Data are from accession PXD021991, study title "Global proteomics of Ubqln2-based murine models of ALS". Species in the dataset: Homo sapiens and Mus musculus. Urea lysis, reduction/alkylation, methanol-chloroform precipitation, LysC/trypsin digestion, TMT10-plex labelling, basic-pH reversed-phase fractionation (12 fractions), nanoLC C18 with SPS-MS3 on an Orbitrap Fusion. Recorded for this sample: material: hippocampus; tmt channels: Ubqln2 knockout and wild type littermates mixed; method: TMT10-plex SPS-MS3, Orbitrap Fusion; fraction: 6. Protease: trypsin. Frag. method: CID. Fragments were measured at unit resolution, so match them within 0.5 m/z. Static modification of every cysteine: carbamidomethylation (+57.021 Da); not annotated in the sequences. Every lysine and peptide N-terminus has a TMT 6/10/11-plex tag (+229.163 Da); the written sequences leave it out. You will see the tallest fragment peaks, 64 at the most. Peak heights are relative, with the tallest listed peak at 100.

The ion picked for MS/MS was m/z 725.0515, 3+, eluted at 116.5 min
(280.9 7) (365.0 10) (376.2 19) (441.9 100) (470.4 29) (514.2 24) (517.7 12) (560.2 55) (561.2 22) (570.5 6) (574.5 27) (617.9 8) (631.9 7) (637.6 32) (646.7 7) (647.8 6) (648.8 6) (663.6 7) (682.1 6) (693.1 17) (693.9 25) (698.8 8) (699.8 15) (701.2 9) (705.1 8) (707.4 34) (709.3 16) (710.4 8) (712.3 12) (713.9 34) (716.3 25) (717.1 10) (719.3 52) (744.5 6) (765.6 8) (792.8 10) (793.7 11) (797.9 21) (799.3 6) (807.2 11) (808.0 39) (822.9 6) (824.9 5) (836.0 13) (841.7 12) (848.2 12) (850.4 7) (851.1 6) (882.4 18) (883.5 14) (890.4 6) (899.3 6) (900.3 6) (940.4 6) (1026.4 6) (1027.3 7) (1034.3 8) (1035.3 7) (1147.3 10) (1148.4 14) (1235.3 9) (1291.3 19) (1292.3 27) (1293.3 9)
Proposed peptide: GEETAMWISGPGPAPSK
Estimated confidence: almost certain
Monoisotopic mass: 2172.1291 Da
Precursor mass error: +1.6 ppm
Intensity explained: 47%
Cleavages seen: 8 of 16
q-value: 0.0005
Order not shown by the fragments: G1-M6, P11-G12, P13-A14, P15-S16
Labelled peaks:
| m/z | ion |
|---|---|
| 376.2 | y1 |
| 560.2 | y3 |
| 280.9 | y3++ |
| 365.0 | y5++ |
| 882.4 | y7 |
| 441.9 | y7++ |
| 470.4 | y8++ |
| 1026.4 | y9 |
| 514.2 | y9++ |
| 570.5 | y10++ |
| 663.6 | y11++ |
| 848.2 | b6 |
| 1034.3 | b7 |
| 1147.3 | b8 |
| 574.5 | b8++ |
| 617.9 | b9++ |
| 807.2 | b14++ |
| 899.3 | b16++ |
| 637.6 | b10-H2O++ |
| 890.4 | b16-H2O++ |
| 719.3 | p-H2O+++ |
| 561.2 | y3 13C |